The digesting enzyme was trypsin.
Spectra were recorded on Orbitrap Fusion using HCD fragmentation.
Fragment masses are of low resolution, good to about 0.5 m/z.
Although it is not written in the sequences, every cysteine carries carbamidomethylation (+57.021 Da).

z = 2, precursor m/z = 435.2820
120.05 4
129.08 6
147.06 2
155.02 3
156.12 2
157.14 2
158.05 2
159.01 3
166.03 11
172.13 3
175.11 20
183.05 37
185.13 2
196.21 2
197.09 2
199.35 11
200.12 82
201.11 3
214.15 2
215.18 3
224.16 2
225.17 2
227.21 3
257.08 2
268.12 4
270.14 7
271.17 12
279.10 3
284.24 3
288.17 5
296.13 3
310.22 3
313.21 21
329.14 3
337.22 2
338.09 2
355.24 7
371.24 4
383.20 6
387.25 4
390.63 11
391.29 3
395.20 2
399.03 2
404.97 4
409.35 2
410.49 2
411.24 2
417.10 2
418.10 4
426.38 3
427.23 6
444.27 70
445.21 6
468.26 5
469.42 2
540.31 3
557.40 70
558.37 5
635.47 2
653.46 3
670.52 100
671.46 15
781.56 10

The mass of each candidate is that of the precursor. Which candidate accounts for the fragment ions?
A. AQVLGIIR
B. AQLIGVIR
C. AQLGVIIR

It is B, AQLIGVIR. A count of matched b and y ions gives 5 for A, 10 for B and 8 for C.

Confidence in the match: 99%
Peak assignments: 157.14 -> y1-H2O; 172.13 -> a2; 175.11 -> y1; 183.05 -> b2-NH3; 200.12 -> b2; 271.17 -> y2-NH3; 288.17 -> y2; 296.13 -> b3-NH3; 313.21 -> b3; 387.25 -> y3; 409.35 -> b4-NH3; 444.27 -> y4; 445.21 -> y4 isotope; 557.40 -> y5; 558.37 -> y5 isotope; 653.46 -> y6-NH3; 670.52 -> y6; 671.46 -> y6 isotope; 781.56 -> y7-NH3